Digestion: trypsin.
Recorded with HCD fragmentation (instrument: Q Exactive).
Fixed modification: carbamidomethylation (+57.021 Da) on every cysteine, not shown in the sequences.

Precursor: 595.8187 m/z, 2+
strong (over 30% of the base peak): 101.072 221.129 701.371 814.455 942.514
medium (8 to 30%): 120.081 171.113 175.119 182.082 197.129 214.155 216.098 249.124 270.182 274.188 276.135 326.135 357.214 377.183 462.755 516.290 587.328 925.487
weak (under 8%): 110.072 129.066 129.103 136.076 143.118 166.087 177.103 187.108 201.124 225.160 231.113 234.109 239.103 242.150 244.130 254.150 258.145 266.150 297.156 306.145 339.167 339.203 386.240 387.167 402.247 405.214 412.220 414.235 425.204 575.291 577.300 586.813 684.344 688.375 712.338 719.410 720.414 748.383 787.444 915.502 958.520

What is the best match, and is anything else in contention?
TFQINANQVR
P(correct): 99%

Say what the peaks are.
immonium Q: 101.07
immonium F: 120.08
y1: 175.12
int(QI-CO): 214.16
a2: 221.13
b2-H2O: 231.11
int(QI): 242.15
b2: 249.12
y2: 274.19
int(FQ): 276.14
b3: 377.18
y3: 402.25
y4: 516.29
p-H2O²⁺: 586.81
y5: 587.33
y6-NH3: 684.34
y6: 701.37
y7: 814.46
y8-NH3: 925.49
y8: 942.51

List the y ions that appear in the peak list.
y1, y2, y3, y4, y5, y6, y7 and y8.